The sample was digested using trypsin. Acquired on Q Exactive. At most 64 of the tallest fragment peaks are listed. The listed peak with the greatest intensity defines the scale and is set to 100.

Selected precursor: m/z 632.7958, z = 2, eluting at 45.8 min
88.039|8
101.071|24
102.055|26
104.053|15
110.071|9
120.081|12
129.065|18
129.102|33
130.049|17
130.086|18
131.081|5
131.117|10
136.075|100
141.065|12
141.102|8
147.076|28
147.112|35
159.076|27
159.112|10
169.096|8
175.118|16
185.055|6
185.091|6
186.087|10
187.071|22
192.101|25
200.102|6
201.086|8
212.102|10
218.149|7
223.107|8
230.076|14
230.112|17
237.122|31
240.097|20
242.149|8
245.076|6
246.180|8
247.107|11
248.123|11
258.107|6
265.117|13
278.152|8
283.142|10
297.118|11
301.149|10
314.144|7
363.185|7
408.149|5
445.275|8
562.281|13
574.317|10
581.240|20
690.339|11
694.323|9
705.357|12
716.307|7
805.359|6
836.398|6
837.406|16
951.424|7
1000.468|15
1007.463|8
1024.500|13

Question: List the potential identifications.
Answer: YTYFQAQTDK
Certainty: 99%

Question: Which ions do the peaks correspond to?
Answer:
imm Y 136.075
y1 147.112
y1-H2O 129.102
a2 237.122
imm Q 101.071
y1-NH3 130.086
y7 837.406
y8 1000.468
b2 265.117
y5 562.281
imm F 120.081
y6 690.339
b2-H2O 247.107
AQT internal 301.149
imm D 88.039
y3 363.185
Apparently also in the isolation window: GEEDMMEAQVK (2+, m/z 633.77): b2 187.071, y2 246.180, y4 445.275, y5 574.317, y6 705.357, y7 836.398, y8 951.424